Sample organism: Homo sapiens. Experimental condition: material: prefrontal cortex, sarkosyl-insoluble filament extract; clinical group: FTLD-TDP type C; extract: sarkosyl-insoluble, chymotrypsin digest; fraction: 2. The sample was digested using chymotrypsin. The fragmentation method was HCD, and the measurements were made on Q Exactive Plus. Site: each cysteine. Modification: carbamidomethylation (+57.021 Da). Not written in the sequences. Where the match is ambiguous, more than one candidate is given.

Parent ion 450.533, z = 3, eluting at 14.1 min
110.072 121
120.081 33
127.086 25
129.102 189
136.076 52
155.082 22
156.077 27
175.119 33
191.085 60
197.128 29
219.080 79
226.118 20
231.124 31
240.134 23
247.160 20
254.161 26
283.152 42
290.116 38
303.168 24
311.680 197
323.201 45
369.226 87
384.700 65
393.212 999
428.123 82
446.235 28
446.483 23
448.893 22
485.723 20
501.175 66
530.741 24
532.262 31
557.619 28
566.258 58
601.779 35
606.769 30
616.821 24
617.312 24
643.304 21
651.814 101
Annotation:
mz,ion
532.262,y4
393.212,y6++ +PR
530.741,y8++ +CD
566.258,y9++ +A
601.779,y10++ +A
219.080,b2 +M(ox)A
290.116,b3 +A
384.700,y6-NH3++
155.082,b2-CH4SO
226.118,b3-CH4SO
501.175,b5-CH4SO
191.085,a2
254.161,PR internal
110.072,imm(H)
136.076,imm(Y)
Shortlist:
* M(ox)AACDPRHGRY | high, 99%
PTMs: oxidation on M1 | Elemental formula: C54H84N20O17S2 | Calculated monoisotopic mass: 1348.5765 Da | Matched intensity: 58% | Precursor neutral mass: 1348.577 Da | Termini: one end was not made by the enzyme | Order taken from the database: C4-D5, P6-R7, H8-Y11